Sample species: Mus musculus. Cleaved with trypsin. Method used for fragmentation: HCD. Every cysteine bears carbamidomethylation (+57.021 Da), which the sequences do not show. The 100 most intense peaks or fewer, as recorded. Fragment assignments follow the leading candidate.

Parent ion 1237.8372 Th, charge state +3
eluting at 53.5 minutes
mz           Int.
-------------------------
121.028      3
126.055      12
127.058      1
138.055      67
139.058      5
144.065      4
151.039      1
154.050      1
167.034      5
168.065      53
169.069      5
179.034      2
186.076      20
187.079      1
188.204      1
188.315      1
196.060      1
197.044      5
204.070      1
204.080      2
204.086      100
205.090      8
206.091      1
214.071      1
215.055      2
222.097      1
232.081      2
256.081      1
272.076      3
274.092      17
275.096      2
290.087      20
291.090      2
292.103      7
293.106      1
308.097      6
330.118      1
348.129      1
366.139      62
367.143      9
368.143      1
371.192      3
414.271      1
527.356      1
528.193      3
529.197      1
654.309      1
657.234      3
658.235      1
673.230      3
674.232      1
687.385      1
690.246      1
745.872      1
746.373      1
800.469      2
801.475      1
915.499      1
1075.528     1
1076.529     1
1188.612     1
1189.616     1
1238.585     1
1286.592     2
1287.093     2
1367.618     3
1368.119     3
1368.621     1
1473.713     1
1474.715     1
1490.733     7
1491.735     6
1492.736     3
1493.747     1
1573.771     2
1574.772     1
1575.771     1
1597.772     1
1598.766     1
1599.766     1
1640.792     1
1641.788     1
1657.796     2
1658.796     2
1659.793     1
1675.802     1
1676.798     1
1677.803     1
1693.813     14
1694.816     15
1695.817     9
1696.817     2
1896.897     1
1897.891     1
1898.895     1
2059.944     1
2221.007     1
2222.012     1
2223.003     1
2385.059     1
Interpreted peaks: 414.271 (y(4)), 687.385 (y(6)), 800.469 (y(7)), 1075.528 (y(9)), 138.055 (ox HexNAc fragment), 144.065 (ox HexNAc fragment), 168.065 (ox HexNAc-2H2O), 186.076 (ox HexNAc-H2O), 204.086 (ox HexNAc), 274.092 (ox NeuAc-H2O), 290.087 (ox NeuGc-H2O), 292.103 (ox NeuAc), 308.097 (ox NeuGc), 366.139 (ox HexHexNAc), 528.193 (ox Hex2HexNAc), 657.234 (ox HexHexNAcNeuAc), 1490.733 (Y0), 1693.813 (Y1), 2221.007 (Y4), 139.058 (ox HexNAc fragment M+1), 169.069 (ox HexNAc-2H2O M+1), 187.079 (ox HexNAc-H2O M+1), 205.090 (ox HexNAc M+1), 206.091 (ox HexNAc M+2), 275.096 (ox NeuAc-H2O M+1), 291.090 (ox NeuGc-H2O M+1), 293.106 (ox NeuAc M+1), 367.143 (ox HexHexNAc M+1), 368.143 (ox HexHexNAc M+2), 529.197 (ox Hex2HexNAc M+1), 658.235 (ox HexHexNAcNeuAc M+1), 801.475 (y(7) M+1), 1076.529 (y(9) M+1), 1491.735 (Y0 M+1), 1492.736 (Y0 M+2), 1493.747 (Y0 M+3), 1694.816 (Y1 M+1), 1695.817 (Y1 M+2), 1696.817 (Y1 M+3), 2222.012 (Y4 M+1), 2223.003 (Y4 M+2)
First choice: N[Glycan:HexNAc4Hex5NeuAc1NeuGc1]STLCDLCIGPLK (90%)
Modified residues: an N-glycan of composition HexNAc4Hex5NeuAc1NeuGc1 on N1
Elemental formula: C146H243N23O83S2
Share of listed intensity explained: 83%
Backbone bonds with an ion: 4 of 12
Measured neutral mass: 3710.490 Da
Order not shown by the fragments: N1-L4, C5-D6, C8-I9, G10-K13